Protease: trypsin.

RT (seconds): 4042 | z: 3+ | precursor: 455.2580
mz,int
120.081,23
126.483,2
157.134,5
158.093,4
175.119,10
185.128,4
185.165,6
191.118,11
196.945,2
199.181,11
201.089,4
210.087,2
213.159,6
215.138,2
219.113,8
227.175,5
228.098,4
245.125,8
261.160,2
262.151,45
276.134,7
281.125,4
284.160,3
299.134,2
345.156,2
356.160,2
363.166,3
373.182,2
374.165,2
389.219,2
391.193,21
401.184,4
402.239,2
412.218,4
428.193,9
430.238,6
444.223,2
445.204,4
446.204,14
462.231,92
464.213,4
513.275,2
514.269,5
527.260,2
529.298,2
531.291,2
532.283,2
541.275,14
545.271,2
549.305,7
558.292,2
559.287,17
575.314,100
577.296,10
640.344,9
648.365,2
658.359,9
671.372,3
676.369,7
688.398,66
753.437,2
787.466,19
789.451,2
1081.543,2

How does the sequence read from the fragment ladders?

Precursor neutral mass is 1362.752 Da (m/z 455.2580, charge state 3+).

y ladder (C-terminus first), start = water + proton (19.018):
y1 175.119: +156.101 = R
y2 262.151: +87.032 = S
y3 391.193: +129.042 = E
y4 462.231: +71.038 = A
y5 575.314: +113.083 = L/I
y6 688.398: +113.084 = L/I
y7 787.466: +99.068 = V
MH+ - last y ion: 576.29 = a gap (residues unknown)

b ions, from the N-terminus, starting at a proton (1.007):
b2 219.113: +218.106 = a gap, perhaps A + F
b3 276.134: +57.021 = G
b4 363.166: +87.032 = S
b5 464.213: +101.047 = T
b6 577.296: +113.083 = L/I
b7 676.369: +99.073 = V
b8 789.451: +113.082 = L/I

These singly charged ions give only part of the sequence: (218.106 Da)GSTLVLLAESR. Any L could be I.

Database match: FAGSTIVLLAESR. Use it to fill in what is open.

FA accounts for the 218.106 gap (calc. 218.106).
The peptide's calculated mass is 1362.751 Da.

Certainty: 0.99
Fragment matches:
575.314  y(5)
462.231  y(4)
688.398  y(6)
262.151  y(2)
120.081  F immonium
391.193  y(3)
787.466  y(7)
559.287  b(6)-H2O
446.204  b(5)-H2O
191.118  a(2)
199.181  int LL-CO
577.296  b(6)
175.119  y(1)
658.359  b(7)-H2O
219.113  b(2)
245.125  y(2)-NH3
676.369  b(7)
549.305  a(6)
276.134  b(3)
185.165  int IV-CO
213.159  int IV
227.175  int LL
157.134  int LA-CO
158.093  y(1)-NH3
185.128  int LA
445.204  y(4)-NH3
201.089  int AE
464.213  b(5)
363.166  b(4)
671.372  y(6)-NH3
373.182  y(3)-H2O
558.292  y(5)-NH3
345.156  b(4)-H2O
374.165  y(3)-NH3
215.138  int TI
789.451  b(8)
444.223  y(4)-H2O